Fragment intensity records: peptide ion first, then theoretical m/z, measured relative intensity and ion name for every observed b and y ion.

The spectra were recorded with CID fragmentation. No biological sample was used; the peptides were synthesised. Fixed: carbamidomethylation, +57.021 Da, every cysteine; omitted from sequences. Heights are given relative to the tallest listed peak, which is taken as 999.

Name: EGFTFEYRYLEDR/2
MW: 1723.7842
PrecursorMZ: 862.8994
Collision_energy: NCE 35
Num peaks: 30
290.146 224 y2
334.140 12 b3
419.188 35 y3
426.222 7 y6^2
435.187 11 b4
507.754 182 y7^2
515.735 7 b8^2
532.273 46 y4
572.275 15 y8^2
582.256 7 b5
597.267 5 b9^2
645.809 38 y9^2
695.336 164 y5
696.333 94 y10^2
711.298 14 b6
718.330 2 b11^2
769.867 31 y11^2
775.844 4 b12^2
798.378 999 y12^2
851.437 4 y6
874.362 5 b7
1014.500 65 y7
1030.463 73 b8
1143.543 5 y8
1193.526 23 b9
1290.611 13 y9
1306.610 92 b10
1391.659 12 y10
1435.653 392 b11
1550.680 487 b12

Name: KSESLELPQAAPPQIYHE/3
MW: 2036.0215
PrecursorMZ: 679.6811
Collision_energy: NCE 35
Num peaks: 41
273.150 1 b5^2
281.137 1 y4^2
285.119 7 y2
345.166 5 y5^2
345.177 5 b3
393.693 23 y6^2
432.209 4 b4
442.219 650 y7^2
442.740 650 b8^2
448.183 16 y3
477.738 35 y8^2
506.769 34 b9^2
513.256 26 y9^2
542.288 295 b10^2
545.293 23 b5
561.267 21 y4
577.806 999 b11^2
625.812 236 y11^2
626.333 236 b12^2
674.336 5 b6
689.325 2 y5
738.888 19 b14^2
746.875 13 y13^2
786.378 66 y6
787.420 154 b7
795.430 22 b15^2
803.417 7 y14^2
876.962 22 b16^2
883.431 967 y7
884.472 598 b8
911.455 13 y16^2
945.491 417 b17^2
954.468 107 y8
1012.531 24 b9
1025.505 46 y9
1083.568 44 b10
1153.564 3 y10
1154.605 195 b11
1250.616 1 y11
1251.658 2 b12
1363.700 1 y12

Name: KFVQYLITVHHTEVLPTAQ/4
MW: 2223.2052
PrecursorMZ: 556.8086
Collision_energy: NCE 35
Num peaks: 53
188.123 1 b3^2
218.114 66 y2
252.152 82 b4^2
276.171 3 b2
319.161 3 y3
333.684 6 b5^2
375.239 5 b3
378.196 1 y10^3
390.226 20 b6^2
410.573 6 b10^3
411.219 6 y11^3
416.214 24 y4
446.768 12 b7^2
456.259 9 b11^3
482.596 14 y13^3
489.942 49 b12^3
497.292 10 b8^2
498.261 36 y9^2
503.298 15 b4
520.291 104 y14^3
529.298 45 y5
532.956 40 b13^3
546.826 5 b9^2
574.646 6 y15^3
603.673 80 b15^3
615.356 12 b10^2
616.325 12 y11^2
628.366 13 y6
650.355 17 y17^3
666.361 73 b5
666.849 73 y12^2
699.377 23 y18^3
723.391 39 y13^2
734.409 16 b12^2
757.409 5 y7
779.445 44 b6
798.930 28 b13^2
848.464 132 b14^2
858.457 2 y8
861.465 4 y15^2
892.529 11 b7
905.007 999 b15^2
925.494 2 y16^2
953.533 6 b16^2
993.577 2 b8
995.516 113 y9
1004.057 47 b17^2
1039.575 1 b18^2
1048.562 1 y18^2
1092.645 1 b9
1229.704 1 b10
1231.643 1 y11
1695.922 1 b14

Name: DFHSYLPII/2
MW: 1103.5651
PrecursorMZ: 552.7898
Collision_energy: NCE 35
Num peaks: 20
244.100 1 b4^2
245.186 21 y2
263.103 1 b2
342.239 412 y3
382.174 2 b6^2
400.162 3 b3
421.742 14 y7^2
430.701 567 b7^2
455.323 26 y4
487.194 999 b4
487.243 999 b8^2
495.276 9 y8^2
618.386 2 y5
650.257 28 b5
705.418 4 y6
763.341 658 b6
842.477 5 y7
860.394 85 b7
973.478 576 b8
989.545 1 y8

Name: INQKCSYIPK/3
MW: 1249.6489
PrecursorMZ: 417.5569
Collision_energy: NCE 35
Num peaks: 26
147.113 18 y1
179.128 3 y3^2
228.134 100 b2
244.166 146 y2
260.660 12 y4^2
304.176 14 y5^2
322.663 42 b5^2
356.193 25 b3
357.250 130 y3
366.179 31 b6^2
384.191 79 y6^2
447.711 25 b7^2
448.239 76 y7^2
484.288 16 b4
504.253 235 b8^2
512.268 333 y8^2
520.313 86 y4
552.779 58 b9^2
569.290 999 y9^2
607.345 90 y5
644.318 6 b5
731.350 8 b6
767.376 34 y6
894.414 33 b7
895.471 26 y7
1007.498 6 b8

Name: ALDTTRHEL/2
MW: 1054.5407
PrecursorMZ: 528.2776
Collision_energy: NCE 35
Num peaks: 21
185.128 69 b2
261.145 17 y2
277.656 2 y4^2
300.155 66 b3
328.180 4 y5^2
378.704 2 y6^2
398.203 232 y3
398.209 232 b7^2
401.203 30 b4
436.217 463 y7^2
462.730 999 b8^2
492.759 184 y8^2
502.251 12 b5
554.305 77 y4
655.352 150 y5
658.352 130 b6
756.400 195 y6
795.411 258 b7
871.427 418 y7
924.453 11 b8
984.511 3 y8

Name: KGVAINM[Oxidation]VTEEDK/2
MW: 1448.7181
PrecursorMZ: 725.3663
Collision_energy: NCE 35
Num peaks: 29
262.140 127 y2
285.192 44 b3
292.182 2 b6^2
356.229 90 b4
365.699 9 b7^2
391.182 52 y3
415.234 12 b8^2
434.192 19 y7^2
469.313 141 b5
491.213 24 y8^2
520.225 92 y4
530.279 29 b10^2
583.274 89 y10^2
583.356 89 b6
621.273 169 y5
661.319 999 y12^2
720.341 20 y6
730.392 2 b7
829.460 106 b8
867.376 111 y7
930.508 79 b9
981.419 275 y8
1059.550 170 b10
1094.503 135 y9
1165.541 141 y10
1188.593 227 b11
1264.609 31 y11
1303.620 165 b12
1321.630 212 y12

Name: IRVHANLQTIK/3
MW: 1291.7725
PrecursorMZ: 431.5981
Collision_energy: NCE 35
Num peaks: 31
147.113 264 y1
185.134 15 b3^2
245.155 12 y4^2
253.664 558 b4^2
260.197 80 y2
270.192 57 b2
289.182 466 b5^2
301.697 51 y5^2
346.204 810 b6^2
358.719 50 y6^2
361.245 179 y3
369.261 41 b3
394.237 155 y7^2
402.746 415 b7^2
462.767 45 y8^2
466.775 641 b8^2
489.303 301 y4
506.320 999 b4
512.301 58 y9^2
517.299 674 b9^2
573.841 132 b10^2
577.357 107 b5
590.352 94 y10^2
602.387 490 y5
691.400 99 b6
716.430 550 y6
787.467 250 y7
804.484 77 b7
924.526 2 y8
932.542 21 b8
1033.590 15 b9

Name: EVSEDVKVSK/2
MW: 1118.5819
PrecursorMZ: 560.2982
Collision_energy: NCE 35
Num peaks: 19
229.118 164 b2
234.145 234 y2
316.150 40 b3
333.213 279 y3
338.205 22 y6^2
394.195 111 b7^2
445.193 136 b4
446.243 999 y8^2
461.308 352 y4
487.245 427 b9^2
495.777 412 y9^2
659.288 129 b6
675.404 304 y6
787.383 101 b7
804.446 197 y7
886.452 127 b8
891.478 773 y8
973.484 684 b9
990.547 189 y9

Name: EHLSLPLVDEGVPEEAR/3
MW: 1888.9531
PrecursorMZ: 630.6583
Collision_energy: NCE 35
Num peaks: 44
188.103 1 y3^2
234.116 2 b4^2
246.156 12 y2
267.109 2 b2
290.658 1 b5^2
301.151 222 y5^2
339.184 4 b6^2
350.685 19 y6^2
375.199 18 y3
379.196 2 y7^2
380.193 6 b3
395.727 3 b7^2
443.717 11 y8^2
445.261 29 b8^2
467.225 2 b4
501.230 16 y9^2
502.774 33 b9^2
504.241 34 y4
550.765 14 y10^2
567.295 153 b10^2
580.309 123 b5
595.806 127 b11^2
601.294 999 y5
645.340 402 b12^2
655.833 16 y12^2
677.362 5 b6
693.867 3 b13^2
700.362 50 y6
712.375 1 y13^2
755.891 5 y14^2
757.384 126 y7
758.388 67 b14^2
790.446 40 b7
812.433 3 y15^2
822.909 24 b15^2
858.428 14 b16^2
886.427 13 y8
889.514 74 b8
1001.453 29 y9
1004.541 15 b9
1100.522 1 y10
1133.584 6 b10
1190.605 49 b11
1289.674 61 b12